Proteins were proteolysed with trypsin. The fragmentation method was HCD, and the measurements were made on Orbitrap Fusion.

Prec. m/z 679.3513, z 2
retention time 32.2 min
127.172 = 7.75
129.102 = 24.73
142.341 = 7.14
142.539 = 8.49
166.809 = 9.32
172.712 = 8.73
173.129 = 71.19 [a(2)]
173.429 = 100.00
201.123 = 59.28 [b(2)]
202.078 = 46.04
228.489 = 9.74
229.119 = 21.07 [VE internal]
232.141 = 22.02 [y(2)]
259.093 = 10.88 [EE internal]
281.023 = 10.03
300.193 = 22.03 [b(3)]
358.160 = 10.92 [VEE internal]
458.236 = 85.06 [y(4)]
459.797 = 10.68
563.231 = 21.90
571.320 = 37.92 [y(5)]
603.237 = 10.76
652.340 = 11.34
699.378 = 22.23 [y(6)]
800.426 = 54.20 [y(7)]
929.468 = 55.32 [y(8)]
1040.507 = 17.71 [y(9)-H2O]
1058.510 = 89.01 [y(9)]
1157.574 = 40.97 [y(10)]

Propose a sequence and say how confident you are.
SLVEETQLPEGR
P(correct): 0.99

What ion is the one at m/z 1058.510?
The peak at m/z 1058.510 belongs to y(9), i.e. the last 9 residues (EETQLPEGR), charge 1+.

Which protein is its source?
Titin isoform X1 (ttn.2, A0A1S3PNJ9, Salmo salar), residues 1573 to 1584; number of other genes with the same peptide: 1.

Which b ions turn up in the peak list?
b2 and b3.

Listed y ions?
y2, y4, y5, y6, y7, y8, y9 and y10.